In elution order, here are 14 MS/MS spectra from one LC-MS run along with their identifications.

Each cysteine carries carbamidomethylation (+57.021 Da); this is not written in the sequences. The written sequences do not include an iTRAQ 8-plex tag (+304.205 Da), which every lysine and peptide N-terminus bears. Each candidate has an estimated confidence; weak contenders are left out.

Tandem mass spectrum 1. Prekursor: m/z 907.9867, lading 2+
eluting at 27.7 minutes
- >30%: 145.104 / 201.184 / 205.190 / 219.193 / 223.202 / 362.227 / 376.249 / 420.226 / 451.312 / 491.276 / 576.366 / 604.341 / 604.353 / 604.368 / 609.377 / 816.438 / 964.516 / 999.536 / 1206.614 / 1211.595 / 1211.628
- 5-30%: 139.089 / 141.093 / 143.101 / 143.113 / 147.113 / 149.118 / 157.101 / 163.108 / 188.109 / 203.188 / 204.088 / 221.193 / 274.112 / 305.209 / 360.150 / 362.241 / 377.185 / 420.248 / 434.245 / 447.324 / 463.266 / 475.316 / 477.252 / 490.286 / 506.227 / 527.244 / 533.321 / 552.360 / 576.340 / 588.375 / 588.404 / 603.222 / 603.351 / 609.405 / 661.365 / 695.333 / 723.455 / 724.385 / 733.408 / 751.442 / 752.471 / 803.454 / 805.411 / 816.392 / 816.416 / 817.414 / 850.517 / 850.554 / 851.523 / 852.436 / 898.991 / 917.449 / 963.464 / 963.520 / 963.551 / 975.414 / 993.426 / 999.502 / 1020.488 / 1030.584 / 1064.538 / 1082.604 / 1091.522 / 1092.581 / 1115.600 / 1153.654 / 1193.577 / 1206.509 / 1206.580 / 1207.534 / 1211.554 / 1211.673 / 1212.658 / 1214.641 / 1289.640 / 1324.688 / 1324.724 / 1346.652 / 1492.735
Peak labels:
m/z 451.312: y1
m/z 552.360: y2
m/z 609.377: y3
m/z 999.536: y6
m/z 1211.628: y8
m/z 1324.688: y9
m/z 491.276: b2
m/z 604.368: b3
m/z 816.438: b5
m/z 963.520: b6
m/z 1206.580: b8
m/z 1346.652: b10-H2O
m/z 576.366: a3
m/z 898.991: parent-H2O²⁺
m/z 305.209: whole tag
Top hit: GELPDFQDGTK
ID confidence: 99%
Error: -4.6 ppm | Protein's organism: Felis catus

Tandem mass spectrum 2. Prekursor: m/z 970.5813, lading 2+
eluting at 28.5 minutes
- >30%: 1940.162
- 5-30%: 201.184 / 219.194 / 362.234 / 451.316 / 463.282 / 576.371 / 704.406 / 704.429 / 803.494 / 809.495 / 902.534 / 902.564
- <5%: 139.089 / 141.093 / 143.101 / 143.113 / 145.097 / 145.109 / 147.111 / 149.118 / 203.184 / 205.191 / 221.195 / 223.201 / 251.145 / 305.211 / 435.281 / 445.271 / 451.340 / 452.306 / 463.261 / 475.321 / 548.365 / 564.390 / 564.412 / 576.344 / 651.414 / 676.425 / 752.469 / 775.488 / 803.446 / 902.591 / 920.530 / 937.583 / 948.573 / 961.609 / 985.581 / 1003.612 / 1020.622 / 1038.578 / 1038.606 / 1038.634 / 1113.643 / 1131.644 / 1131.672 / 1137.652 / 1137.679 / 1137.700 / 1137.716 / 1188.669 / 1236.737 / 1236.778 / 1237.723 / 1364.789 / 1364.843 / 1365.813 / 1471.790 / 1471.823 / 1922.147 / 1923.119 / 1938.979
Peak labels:
m/z 451.316: y1
m/z 564.412: y2
m/z 752.469: y4
m/z 809.495: y5
m/z 1038.606: y7
m/z 1137.679: y8
m/z 1236.737: y9
m/z 1364.789: y10
m/z 362.234: b1
m/z 463.282: b2
m/z 576.371: b3
m/z 704.429: b4
m/z 803.494: b5
m/z 902.564: b6
m/z 1003.612: b7
m/z 1131.672: b8
m/z 1188.669: b9
m/z 920.530: y6-NH3
m/z 445.271: b2-H2O
m/z 985.581: b7-H2O
m/z 1113.643: b8-H2O
m/z 1471.823: b12-H2O
m/z 435.281: a2
m/z 548.365: a3
m/z 676.425: a4
m/z 1940.162: parent
m/z 305.211: whole tag
Top hit: GTIQVVTQGTSLK
ID confidence: 99%
Error: -4.3 ppm | Protein's organism: Felis catus

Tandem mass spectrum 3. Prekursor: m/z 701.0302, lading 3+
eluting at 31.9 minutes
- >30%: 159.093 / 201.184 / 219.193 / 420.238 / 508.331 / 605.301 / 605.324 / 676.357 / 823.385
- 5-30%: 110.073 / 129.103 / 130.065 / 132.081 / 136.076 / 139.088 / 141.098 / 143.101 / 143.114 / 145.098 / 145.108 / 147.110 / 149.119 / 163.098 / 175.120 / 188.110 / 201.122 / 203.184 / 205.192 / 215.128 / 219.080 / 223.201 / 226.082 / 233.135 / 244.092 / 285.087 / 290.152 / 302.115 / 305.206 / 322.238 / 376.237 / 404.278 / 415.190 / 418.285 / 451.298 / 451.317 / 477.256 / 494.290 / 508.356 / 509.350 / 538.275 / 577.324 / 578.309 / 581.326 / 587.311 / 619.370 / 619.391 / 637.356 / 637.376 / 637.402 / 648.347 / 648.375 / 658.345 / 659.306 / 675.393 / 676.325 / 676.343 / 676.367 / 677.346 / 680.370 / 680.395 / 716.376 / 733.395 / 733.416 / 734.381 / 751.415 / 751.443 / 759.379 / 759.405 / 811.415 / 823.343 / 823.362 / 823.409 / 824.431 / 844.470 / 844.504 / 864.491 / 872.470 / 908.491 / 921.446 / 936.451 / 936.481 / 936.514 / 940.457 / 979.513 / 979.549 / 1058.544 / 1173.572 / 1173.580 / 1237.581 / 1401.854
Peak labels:
m/z 451.317: y1
m/z 508.331: y2
m/z 637.376: y3
m/z 751.415: y4
m/z 979.549: y6
m/z 420.238: b1
m/z 477.256: b2
m/z 605.324: b3
m/z 676.357: b4
m/z 823.385: b5
m/z 936.481: b6
m/z 1237.581: b8
m/z 619.370: y3-H2O
m/z 733.416: y4-H2O
m/z 587.311: b3-H2O
m/z 658.345: b4-H2O
m/z 872.470: b6-CH4SO
m/z 1173.580: b8-CH4SO
m/z 577.324: a3
m/z 159.093: immonium W
Top hit: DGQAM[Oxidation]LWDLNEGK
ID confidence: 99%
Error: -4.0 ppm | Protein's organism: Felis catus

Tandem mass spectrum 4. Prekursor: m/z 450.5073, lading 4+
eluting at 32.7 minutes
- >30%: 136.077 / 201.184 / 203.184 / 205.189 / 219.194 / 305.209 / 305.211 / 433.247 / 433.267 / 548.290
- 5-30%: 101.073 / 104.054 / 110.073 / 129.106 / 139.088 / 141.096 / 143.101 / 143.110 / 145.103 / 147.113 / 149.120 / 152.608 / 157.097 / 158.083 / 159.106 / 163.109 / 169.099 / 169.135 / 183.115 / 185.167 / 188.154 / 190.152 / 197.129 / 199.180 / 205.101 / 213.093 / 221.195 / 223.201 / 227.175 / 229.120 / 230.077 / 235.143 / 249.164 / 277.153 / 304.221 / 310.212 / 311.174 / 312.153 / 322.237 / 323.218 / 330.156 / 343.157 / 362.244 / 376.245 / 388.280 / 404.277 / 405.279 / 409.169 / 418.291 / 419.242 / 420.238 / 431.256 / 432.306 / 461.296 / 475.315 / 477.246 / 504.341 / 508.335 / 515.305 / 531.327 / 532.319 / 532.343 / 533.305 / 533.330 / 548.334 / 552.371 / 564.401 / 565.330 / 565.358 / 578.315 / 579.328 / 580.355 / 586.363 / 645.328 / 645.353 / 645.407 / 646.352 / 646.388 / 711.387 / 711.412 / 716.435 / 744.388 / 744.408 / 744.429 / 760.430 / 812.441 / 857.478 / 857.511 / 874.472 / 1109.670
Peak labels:
m/z 580.355: y2
m/z 711.387: y3
m/z 812.441: y4
m/z 433.267: b1
m/z 515.305: b2-NH3
m/z 504.341: a2
m/z 305.209: whole tag
Top hit: QVLDNLTMEK
ID confidence: 90%
Error: -6.6 ppm | Protein's organism: Homo sapiens

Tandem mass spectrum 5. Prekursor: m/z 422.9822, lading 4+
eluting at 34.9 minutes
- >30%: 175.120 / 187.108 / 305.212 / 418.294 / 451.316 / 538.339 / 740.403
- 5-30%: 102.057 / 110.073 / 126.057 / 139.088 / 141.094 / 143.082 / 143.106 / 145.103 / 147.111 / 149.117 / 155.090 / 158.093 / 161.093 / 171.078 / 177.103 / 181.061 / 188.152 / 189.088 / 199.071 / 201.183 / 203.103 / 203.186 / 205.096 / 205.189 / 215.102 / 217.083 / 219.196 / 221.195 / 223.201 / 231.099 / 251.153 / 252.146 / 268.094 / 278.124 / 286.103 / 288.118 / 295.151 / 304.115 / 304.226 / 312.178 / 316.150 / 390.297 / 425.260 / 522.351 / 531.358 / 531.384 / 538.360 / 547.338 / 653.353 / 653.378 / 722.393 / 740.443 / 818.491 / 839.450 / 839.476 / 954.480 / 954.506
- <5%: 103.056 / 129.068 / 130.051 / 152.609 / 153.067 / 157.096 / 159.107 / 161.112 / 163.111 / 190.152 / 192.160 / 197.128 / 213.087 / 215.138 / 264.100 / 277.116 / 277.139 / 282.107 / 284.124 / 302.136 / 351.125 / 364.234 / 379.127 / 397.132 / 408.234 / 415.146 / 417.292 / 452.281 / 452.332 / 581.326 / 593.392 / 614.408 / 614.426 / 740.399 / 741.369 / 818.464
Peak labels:
m/z 175.120: y1
m/z 312.178: y2
m/z 425.260: y3
m/z 538.339: y4
m/z 653.378: y5
m/z 740.403: y6
m/z 839.476: y7
m/z 954.506: y8
m/z 418.294: b1
m/z 547.338: b2
m/z 158.093: y1-NH3
m/z 295.151: y2-NH3
m/z 408.234: y3-NH3
m/z 722.393: y6-H2O
m/z 390.297: a1
m/z 284.124: int DVS-H2O
m/z 286.103: int STD-H2O
m/z 302.136: int DVS
m/z 304.115: int STD
m/z 316.150: int TDV
m/z 364.234: int LLH
m/z 110.073: immonium H
m/z 305.212: whole tag
Top hit: LESTDVSDLLHR
ID confidence: 99%
Error: -3.0 ppm | Protein's organism: Felis catus

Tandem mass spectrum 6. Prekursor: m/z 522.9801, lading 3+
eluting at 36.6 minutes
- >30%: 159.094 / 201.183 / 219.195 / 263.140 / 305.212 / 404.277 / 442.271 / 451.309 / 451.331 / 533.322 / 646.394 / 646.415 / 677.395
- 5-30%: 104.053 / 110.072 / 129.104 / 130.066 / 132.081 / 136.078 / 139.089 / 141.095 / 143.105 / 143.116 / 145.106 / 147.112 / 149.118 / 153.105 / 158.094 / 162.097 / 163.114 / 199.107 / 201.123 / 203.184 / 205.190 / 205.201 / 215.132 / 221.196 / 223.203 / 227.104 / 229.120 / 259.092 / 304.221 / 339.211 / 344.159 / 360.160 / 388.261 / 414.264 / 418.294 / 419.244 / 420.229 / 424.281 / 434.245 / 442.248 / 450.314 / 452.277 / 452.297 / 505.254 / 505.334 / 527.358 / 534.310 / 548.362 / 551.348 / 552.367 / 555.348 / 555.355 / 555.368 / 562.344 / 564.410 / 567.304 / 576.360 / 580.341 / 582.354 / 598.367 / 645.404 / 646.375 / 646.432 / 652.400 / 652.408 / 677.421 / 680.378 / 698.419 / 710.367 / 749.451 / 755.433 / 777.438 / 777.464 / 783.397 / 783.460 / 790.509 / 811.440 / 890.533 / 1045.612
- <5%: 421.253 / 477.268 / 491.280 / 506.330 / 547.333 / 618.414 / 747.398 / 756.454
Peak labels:
m/z 677.421: y3
m/z 339.211: y3²⁺
m/z 790.509: y4
m/z 404.277: b1
m/z 533.322: b2
m/z 646.415: b3
m/z 777.438: b4
m/z 890.533: b5
m/z 562.344: y2-H2O
m/z 505.334: a2
m/z 618.414: a3
m/z 749.451: a4
m/z 104.053: immonium M
m/z 305.212: whole tag
Top hit: VELMLPEK
ID confidence: 95%
Error: -8.1 ppm | Protein's organism: Felis catus

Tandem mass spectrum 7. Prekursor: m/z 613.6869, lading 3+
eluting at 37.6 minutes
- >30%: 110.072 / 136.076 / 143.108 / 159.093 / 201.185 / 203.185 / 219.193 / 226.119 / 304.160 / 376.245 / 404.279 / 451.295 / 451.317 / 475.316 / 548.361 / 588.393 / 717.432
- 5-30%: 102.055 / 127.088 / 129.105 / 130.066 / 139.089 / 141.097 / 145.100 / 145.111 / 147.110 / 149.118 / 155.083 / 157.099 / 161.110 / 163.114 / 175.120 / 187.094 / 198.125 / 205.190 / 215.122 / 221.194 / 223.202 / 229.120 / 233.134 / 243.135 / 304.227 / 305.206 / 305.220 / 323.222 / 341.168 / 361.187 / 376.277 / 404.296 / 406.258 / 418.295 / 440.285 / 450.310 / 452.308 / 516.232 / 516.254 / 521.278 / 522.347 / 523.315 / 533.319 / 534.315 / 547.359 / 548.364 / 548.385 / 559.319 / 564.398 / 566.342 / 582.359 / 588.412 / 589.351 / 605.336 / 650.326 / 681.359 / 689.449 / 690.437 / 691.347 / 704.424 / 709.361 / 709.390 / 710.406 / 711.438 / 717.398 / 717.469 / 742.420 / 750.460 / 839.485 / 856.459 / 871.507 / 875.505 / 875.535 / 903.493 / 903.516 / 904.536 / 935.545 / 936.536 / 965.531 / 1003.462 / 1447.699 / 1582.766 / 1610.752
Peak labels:
m/z 451.317: y1
m/z 548.364: y2
m/z 711.438: y3
m/z 839.485: y5
m/z 936.536: y6
m/z 404.279: b1
m/z 475.316: b2
m/z 588.393: b3
m/z 717.432: b4
m/z 903.516: b5
m/z 709.390: y10-H2O²⁺
m/z 376.277: a1
m/z 102.055: immonium E
m/z 136.076: immonium Y
m/z 159.093: immonium W
Top hit: VAIEWPGAYPK
ID confidence: 99%
Error: -8.9 ppm | Protein's organism: Felis catus

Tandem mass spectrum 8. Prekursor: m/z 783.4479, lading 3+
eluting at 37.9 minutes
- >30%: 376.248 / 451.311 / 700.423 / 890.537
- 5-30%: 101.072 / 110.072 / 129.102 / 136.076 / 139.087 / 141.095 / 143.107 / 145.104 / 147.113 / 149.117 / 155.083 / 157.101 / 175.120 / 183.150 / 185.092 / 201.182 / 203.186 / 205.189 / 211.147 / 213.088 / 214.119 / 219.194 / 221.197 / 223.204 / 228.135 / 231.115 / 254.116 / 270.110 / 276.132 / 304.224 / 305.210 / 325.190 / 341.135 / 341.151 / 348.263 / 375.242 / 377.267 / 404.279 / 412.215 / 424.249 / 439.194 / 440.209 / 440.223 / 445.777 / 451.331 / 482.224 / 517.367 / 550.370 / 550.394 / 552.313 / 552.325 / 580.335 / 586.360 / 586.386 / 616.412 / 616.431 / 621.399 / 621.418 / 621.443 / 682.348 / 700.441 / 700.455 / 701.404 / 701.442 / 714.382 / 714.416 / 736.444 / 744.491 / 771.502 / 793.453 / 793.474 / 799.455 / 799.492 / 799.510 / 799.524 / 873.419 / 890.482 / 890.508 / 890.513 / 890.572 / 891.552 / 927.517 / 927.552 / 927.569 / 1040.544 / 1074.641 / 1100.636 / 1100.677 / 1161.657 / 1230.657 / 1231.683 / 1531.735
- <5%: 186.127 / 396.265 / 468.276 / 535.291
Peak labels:
m/z 451.311: y1
m/z 550.394: y2
m/z 621.418: y3
m/z 736.444: y4
m/z 793.474: y5
m/z 890.513: y6
m/z 1100.677: y8
m/z 376.248: b1
m/z 586.386: b3
m/z 700.423: b4
m/z 799.492: b5
m/z 927.552: b6
m/z 1074.641: b7
m/z 1161.657: b8
m/z 1230.657: b9-H2O
m/z 1231.683: b9-NH3
m/z 771.502: a5
m/z 440.209: int PGDAV
m/z 552.313: int PLNVQ
m/z 101.072: immonium Q
m/z 305.210: whole tag
Top hit: APLNVQFSSPLPGDAVK
ID confidence: 99%
Error: -6.1 ppm | Protein's organism: Felis catus

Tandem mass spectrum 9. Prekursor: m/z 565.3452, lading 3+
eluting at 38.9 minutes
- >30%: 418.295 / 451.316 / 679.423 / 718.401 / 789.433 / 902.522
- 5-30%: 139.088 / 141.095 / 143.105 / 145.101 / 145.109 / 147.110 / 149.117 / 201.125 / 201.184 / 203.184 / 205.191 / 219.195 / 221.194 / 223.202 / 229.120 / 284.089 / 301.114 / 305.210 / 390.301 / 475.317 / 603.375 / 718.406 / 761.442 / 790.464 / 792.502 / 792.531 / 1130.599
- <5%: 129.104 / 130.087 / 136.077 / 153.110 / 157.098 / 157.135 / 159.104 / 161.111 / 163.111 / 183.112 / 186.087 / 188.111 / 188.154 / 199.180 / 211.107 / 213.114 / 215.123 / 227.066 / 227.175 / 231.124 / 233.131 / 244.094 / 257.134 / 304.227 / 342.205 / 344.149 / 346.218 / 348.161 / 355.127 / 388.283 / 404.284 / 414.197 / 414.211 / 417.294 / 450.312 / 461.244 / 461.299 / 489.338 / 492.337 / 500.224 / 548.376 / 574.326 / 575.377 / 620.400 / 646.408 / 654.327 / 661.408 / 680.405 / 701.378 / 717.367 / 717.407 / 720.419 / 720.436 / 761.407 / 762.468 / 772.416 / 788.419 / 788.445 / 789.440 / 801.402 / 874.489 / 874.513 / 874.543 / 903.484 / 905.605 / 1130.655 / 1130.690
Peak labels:
m/z 451.316: y1
m/z 679.423: y3
m/z 792.502: y4
m/z 905.605: y5
m/z 418.295: b1
m/z 475.317: b2
m/z 603.375: b3
m/z 718.406: b4
m/z 789.440: b5
m/z 902.522: b6
m/z 661.408: y3-H2O
m/z 701.378: b4-NH3
m/z 772.416: b5-NH3
m/z 390.301: a1
m/z 575.377: a3
m/z 761.442: a5
m/z 301.114: int GQD
m/z 305.210: whole tag
Top hit: LGQDALLDLK
ID confidence: 99%
Error: -5.8 ppm | Protein's organism: Felis catus

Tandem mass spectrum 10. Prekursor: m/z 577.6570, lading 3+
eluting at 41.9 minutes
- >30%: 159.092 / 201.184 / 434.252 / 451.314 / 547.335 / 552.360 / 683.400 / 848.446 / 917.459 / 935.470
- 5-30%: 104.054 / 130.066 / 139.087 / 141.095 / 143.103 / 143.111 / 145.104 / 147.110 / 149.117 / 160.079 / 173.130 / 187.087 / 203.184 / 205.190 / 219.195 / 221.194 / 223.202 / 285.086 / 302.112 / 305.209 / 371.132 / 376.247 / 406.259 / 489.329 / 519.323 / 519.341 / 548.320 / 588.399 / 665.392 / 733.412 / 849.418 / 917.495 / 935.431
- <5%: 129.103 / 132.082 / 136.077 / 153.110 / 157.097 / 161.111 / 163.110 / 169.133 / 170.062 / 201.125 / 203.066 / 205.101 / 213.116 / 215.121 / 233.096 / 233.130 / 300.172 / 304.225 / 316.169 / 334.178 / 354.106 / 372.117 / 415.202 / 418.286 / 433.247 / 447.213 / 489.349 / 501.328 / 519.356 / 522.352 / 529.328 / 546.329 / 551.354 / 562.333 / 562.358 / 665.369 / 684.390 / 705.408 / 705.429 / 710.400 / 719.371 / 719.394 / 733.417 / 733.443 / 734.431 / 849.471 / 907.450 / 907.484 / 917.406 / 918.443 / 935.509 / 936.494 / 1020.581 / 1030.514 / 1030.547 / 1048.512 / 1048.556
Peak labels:
m/z 451.314: y1
m/z 552.360: y2
m/z 683.400: y3
m/z 434.252: b1
m/z 547.335: b2
m/z 733.417: b3
m/z 848.446: b4
m/z 935.470: b5
m/z 1048.556: b6
m/z 665.392: y3-H2O
m/z 529.328: b2-H2O
m/z 917.459: b5-H2O
m/z 1030.547: b6-H2O
m/z 406.259: a1
m/z 519.341: a2
m/z 203.066: int DS
m/z 302.112: int WD
m/z 104.054: immonium M
m/z 159.092: immonium W
m/z 305.209: whole tag
Top hit: ELWDSIMTK
ID confidence: 99%
Error: -2.5 ppm | Protein's organism: Felis catus

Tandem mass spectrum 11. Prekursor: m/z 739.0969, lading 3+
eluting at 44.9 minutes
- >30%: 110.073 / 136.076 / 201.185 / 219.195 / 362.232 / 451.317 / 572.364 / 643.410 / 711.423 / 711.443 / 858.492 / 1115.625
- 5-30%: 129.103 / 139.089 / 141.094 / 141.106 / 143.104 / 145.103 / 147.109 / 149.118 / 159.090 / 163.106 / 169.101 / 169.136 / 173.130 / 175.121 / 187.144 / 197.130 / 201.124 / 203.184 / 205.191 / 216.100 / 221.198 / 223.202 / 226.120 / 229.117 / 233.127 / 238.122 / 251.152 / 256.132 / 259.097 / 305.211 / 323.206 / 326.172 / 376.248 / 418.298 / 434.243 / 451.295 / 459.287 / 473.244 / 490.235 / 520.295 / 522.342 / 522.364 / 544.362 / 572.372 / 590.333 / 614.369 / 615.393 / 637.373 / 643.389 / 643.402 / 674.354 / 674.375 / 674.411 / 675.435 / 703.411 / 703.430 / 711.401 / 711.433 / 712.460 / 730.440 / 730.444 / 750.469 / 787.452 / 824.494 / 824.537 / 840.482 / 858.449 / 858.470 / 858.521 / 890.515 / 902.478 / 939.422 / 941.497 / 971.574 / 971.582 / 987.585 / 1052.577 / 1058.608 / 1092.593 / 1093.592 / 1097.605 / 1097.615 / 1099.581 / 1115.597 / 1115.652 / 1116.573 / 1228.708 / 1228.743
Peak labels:
m/z 451.317: y1
m/z 614.369: y2
m/z 711.433: y3
m/z 987.585: y5
m/z 362.232: b1
m/z 459.287: b2
m/z 572.372: b3
m/z 643.410: b4
m/z 730.440: b5
m/z 858.492: b6
m/z 971.582: b7
m/z 1058.608: b8
m/z 1115.625: b9
m/z 1228.708: b10
m/z 840.482: b6-H2O
m/z 1097.615: b9-H2O
m/z 136.076: immonium Y
m/z 305.211: whole tag
Top hit: GPLASQISGLYLPYK
ID confidence: 99%
Error: -8.3 ppm | Protein's organism: Felis catus

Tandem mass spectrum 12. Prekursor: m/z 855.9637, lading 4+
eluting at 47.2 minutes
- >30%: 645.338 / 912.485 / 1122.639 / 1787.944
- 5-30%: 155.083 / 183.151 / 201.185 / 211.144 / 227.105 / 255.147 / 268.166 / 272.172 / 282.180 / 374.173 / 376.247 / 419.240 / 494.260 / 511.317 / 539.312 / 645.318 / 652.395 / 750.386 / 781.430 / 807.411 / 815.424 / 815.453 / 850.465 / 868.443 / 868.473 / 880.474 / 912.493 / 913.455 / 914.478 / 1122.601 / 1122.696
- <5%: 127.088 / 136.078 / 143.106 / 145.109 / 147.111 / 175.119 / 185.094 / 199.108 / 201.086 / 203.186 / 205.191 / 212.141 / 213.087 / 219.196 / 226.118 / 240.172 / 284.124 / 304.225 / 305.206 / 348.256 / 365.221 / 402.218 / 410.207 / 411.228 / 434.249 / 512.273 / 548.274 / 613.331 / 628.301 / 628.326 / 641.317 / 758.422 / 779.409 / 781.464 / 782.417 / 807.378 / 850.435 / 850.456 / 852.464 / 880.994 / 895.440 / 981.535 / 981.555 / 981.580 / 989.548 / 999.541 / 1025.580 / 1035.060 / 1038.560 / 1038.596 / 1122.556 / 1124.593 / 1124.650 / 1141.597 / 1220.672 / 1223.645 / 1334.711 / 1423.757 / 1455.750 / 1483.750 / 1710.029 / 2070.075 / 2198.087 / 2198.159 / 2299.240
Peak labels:
m/z 175.119: y1
m/z 272.172: y2
m/z 419.240: y3
m/z 548.274: y4
m/z 645.338: y5
m/z 758.422: y6
m/z 815.453: y7
m/z 912.493: y8
m/z 1025.580: y9
m/z 1122.639: y10
m/z 1423.757: y13
m/z 1220.672: y23²⁺
m/z 376.247: b1
m/z 539.312: b2
m/z 652.395: b3
m/z 781.430: b4
m/z 868.473: b5
m/z 981.555: b6
m/z 1038.560: b7
m/z 1787.944: b14
m/z 999.541: b16²⁺
m/z 1035.060: b17²⁺
m/z 2198.159: b18
m/z 2299.240: b19
m/z 255.147: y2-NH3
m/z 402.218: y3-NH3
m/z 628.301: y5-NH3
m/z 1334.711: y12-H2O
m/z 850.465: b5-H2O
m/z 1141.597: b19-NH3²⁺
m/z 348.256: a1
m/z 511.317: a2
m/z 127.088: int GP-CO
m/z 155.083: int GP
m/z 183.151: int PL-CO
m/z 185.094: int PS
m/z 199.108: int TP
m/z 201.086: int AE
m/z 211.144: int PL
m/z 226.118: int PQ
m/z 268.166: int LGP
m/z 282.180: int PLA
m/z 365.221: int PIPG
m/z 374.173: int PEF
m/z 494.260: int PGLPE
m/z 512.273: int PLAET
m/z 136.078: immonium Y
Top hit: AYLESLGPSRPSPQPLAETPIPGLPEFPR
ID confidence: 99%
Error: -4.1 ppm | Protein's organism: Felis catus

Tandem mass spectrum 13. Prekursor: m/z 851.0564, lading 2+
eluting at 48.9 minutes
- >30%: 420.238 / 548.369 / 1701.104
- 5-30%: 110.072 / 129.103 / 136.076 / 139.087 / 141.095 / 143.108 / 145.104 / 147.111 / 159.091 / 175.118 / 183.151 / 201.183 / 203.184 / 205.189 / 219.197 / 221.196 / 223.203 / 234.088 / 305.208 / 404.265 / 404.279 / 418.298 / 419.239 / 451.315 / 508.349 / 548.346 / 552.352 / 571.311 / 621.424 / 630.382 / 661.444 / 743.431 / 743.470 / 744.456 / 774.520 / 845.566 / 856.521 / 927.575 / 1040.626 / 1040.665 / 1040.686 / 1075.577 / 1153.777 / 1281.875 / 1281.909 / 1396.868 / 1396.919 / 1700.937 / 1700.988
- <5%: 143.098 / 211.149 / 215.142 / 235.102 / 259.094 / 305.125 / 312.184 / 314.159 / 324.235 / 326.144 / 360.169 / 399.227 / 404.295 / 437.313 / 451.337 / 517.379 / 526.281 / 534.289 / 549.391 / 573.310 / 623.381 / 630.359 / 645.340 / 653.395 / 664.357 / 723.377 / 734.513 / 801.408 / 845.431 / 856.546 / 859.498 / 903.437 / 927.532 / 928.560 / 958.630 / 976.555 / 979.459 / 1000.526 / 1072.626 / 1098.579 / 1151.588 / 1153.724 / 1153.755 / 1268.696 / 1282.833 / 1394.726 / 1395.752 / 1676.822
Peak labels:
m/z 451.315: y1
m/z 548.369: y2
m/z 661.444: y3
m/z 845.566: y5
m/z 1281.875: y9
m/z 420.238: b1
m/z 630.382: b3
m/z 743.470: b4
m/z 856.546: b5
m/z 927.575: b6
m/z 1040.665: b7
m/z 1153.755: b8
m/z 1701.104: parent
m/z 437.313: int PLLL
m/z 508.349: int PLLLA
Top hit: DPLLLAIIPK
ID confidence: 99%
Error: -4.6 ppm | Protein's organism: Felis catus

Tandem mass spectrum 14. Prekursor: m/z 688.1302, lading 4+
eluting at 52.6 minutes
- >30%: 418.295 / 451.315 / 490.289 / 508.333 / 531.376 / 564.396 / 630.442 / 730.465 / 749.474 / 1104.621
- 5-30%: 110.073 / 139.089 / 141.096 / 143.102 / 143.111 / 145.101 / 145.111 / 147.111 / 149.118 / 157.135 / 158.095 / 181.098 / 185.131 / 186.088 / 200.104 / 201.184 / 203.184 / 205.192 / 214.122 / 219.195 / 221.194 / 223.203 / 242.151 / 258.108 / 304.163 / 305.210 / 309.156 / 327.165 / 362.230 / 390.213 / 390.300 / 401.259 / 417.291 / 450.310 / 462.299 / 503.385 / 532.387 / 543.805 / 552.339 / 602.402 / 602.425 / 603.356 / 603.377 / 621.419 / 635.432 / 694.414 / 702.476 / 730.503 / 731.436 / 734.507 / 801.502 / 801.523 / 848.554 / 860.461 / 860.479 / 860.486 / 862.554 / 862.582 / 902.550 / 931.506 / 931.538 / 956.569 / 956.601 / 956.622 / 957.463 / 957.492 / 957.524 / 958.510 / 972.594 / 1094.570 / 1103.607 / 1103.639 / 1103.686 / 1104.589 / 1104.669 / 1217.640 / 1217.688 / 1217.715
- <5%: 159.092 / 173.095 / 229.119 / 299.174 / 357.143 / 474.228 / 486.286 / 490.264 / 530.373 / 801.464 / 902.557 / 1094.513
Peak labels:
m/z 390.213: y3
m/z 860.461: y7
m/z 957.492: y8
m/z 1094.570: y9
m/z 362.230: b1
m/z 490.289: b2
m/z 603.377: b3
m/z 731.436: b4
m/z 860.479: b5
m/z 931.506: b6
m/z 158.095: y1-NH3
m/z 462.299: a2
m/z 110.073: immonium H
Top hit: GQIQEAIALINSLHPELLDTNR
ID confidence: 90%
Error: -5.8 ppm | Protein's organism: Felis catus

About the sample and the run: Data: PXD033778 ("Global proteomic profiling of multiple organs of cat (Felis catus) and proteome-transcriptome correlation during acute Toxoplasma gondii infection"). The sample was sourced from Felis catus. Experimental condition: time: 7 days post-infection. The enzyme used for digestion was trypsin. The mass spectrometer was TripleTOF 5600.